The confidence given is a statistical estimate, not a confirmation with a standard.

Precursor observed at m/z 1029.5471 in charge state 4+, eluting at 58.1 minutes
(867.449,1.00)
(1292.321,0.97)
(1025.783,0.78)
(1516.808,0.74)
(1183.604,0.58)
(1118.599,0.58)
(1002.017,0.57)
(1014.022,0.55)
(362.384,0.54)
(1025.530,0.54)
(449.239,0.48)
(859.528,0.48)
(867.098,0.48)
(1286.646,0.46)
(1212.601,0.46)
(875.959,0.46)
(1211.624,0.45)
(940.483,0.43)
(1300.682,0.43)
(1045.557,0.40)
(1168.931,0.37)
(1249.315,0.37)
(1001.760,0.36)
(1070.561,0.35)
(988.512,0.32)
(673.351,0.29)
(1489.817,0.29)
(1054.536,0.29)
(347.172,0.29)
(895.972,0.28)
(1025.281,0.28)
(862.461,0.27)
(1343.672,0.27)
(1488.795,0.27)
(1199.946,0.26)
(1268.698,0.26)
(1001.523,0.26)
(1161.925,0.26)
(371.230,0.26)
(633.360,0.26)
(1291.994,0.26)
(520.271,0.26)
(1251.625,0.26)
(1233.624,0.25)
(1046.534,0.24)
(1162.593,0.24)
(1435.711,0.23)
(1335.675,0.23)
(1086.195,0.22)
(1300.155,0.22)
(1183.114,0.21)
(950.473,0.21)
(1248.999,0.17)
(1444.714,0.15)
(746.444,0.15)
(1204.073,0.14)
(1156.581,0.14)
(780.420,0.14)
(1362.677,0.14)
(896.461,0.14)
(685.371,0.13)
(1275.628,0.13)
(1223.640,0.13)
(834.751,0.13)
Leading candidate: IKELESSRPVETFPHEFLWTEEVNSRDLLIASQSK, 0.90
Monoisotopic mass: 4114.1011 Da
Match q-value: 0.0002
Precursor neutral mass: 4114.159 Da
Order not shown by the fragments: I1-K2, L4-E11, W19-E21, E22-D27, S32-K35
Identified fragments:
449.24 → y4
520.27 → y5
633.36 → y6
746.44 → y7
859.53 → y8
780.42 → y14^2+
988.51 → y17^2+
1118.60 → y19^2+
1183.11 → y20^2+
1251.63 → y21^2+
834.75 → y21^3+
1300.16 → y22^2+
867.10 → y22^3+
1291.99 → y33^3+
371.23 → b3
1268.70 → b11
685.37 → b12^2+
1516.81 → b13
875.96 → b15^2+
940.48 → b16^2+
1014.02 → b17^2+
1070.56 → b18^2+
1086.20 → b27^3+
867.45 → b15-NH3^2+
1025.28 → prec-NH3^4+
1025.53 → prec-NH3^4+ isotope
1025.78 → prec-NH3^4+ 2nd isotope
1292.32 → y33^3+ isotope

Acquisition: Organism of origin: Dictyostelium discoideum. Anti-GFP immunoprecipitation from cell lysates, SDS-PAGE, lane cut into three slices, in-gel trypsin digestion; Easy-nLC1000 C18 120 min gradient, Q Exactive top-15 DDA HCD. The protein sample was treated with trypsin for digestion. Spectra were acquired by HCD fragmentation; the instrument was Q Exactive.